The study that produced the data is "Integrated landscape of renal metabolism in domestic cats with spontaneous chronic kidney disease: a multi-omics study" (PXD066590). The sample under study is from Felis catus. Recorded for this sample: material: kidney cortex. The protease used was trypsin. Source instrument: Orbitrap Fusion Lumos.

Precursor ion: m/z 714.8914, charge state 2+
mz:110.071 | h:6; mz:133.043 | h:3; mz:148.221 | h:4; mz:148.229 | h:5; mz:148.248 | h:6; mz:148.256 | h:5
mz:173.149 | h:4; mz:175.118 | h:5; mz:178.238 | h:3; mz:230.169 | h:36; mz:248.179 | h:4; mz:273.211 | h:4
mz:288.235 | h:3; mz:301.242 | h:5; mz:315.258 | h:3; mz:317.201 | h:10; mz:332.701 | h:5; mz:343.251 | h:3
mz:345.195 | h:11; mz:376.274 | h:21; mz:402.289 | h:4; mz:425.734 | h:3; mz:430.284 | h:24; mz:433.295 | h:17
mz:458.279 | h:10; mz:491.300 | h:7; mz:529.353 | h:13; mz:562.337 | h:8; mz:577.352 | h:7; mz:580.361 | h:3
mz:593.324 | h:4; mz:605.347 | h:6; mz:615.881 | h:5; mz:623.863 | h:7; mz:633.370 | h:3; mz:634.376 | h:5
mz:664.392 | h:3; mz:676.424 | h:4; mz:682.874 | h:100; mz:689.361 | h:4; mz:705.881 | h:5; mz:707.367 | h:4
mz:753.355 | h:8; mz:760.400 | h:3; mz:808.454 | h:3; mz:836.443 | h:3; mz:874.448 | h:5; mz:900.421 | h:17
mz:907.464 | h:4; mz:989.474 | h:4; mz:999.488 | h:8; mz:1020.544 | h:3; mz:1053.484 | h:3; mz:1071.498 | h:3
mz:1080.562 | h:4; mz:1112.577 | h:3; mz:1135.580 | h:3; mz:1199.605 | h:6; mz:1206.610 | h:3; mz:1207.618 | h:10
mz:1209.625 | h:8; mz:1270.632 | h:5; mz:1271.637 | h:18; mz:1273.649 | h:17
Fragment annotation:
376.274	y1 +K[+229.1629]
433.295	y2 +G
593.324	y3 +C[+57.0215]
753.355	y4 +C[+57.0215]
900.421	y5 +F
999.488	y6 +V
1112.577	y7 +L
317.201	b1 +[+229.1629]-S
430.284	b2 +L
529.353	b3 +V
676.424	b4 +F
836.443	b5 +C[+57.0215]
402.289	a2
808.454	a5
705.881	parent-H2O²⁺
133.043	C(cam) immonium
230.169	tag ion
First choice: [+229.1629]-SLVFC[+57.0215]C[+57.0215]GK[+229.1629] (99%)
Modifications: a TMT 6/10/11-plex tag on the N-terminus, carbamidomethylation on C5, carbamidomethylation on C6 and a TMT 6/10/11-plex tag on K8
Monoisotopic mass: 1427.7671 Da
Mass error: +0.8 ppm
Explained intensity: 35%
Bond coverage: 7 of 7
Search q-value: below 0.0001
Protein match: 2-oxoadipate dehydrogenase complex component E1 (DHTKD1, A0ABI7Y358)
Organism: Felis catus